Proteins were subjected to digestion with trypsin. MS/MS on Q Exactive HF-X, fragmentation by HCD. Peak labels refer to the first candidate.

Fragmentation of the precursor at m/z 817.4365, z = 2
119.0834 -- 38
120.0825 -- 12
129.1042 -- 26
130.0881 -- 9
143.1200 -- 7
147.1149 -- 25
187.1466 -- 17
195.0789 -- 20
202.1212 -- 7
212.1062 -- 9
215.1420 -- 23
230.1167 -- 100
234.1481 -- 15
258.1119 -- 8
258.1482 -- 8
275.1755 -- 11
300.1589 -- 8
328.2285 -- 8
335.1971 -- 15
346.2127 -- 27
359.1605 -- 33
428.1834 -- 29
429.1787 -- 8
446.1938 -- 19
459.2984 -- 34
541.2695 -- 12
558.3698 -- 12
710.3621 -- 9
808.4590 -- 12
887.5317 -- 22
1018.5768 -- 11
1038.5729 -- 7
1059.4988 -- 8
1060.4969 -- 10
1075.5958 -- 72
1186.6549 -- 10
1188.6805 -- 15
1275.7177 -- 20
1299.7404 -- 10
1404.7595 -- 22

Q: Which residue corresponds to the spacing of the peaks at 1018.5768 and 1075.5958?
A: The separation is 57.0190, consistent with glycine (G) at residue mass 57.0215.

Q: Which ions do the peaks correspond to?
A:
y1 147.11
y2 275.18
y3 346.21
y4 459.30
y5 558.37
y8 887.53
y9 1018.58
y10 1075.60
y11 1188.68
y12 1275.72
y13 1404.76
b2 230.12
b3 359.16
b4 446.19
y1-H2O 129.10
y1-NH3 130.09
y2-NH3 258.15
b2-H2O 212.11
b4-H2O 428.18
b5-H2O 541.27
a2 202.12
internal-QE 258.11

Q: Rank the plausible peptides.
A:
* TQESIGMSELVLAQK [0.99]

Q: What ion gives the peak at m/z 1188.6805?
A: The ion y11 gives the peak at m/z 1188.6805; it corresponds to the last 11 residues (IGMSELVLAQK), charge 1+.

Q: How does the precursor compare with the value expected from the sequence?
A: m/z calculated: 817.4269. Resulting error: +11.7 ppm.

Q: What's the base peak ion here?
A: m/z 230.1167 is labelled b2, which refers to the first 2 residues (TQ), charge 1+.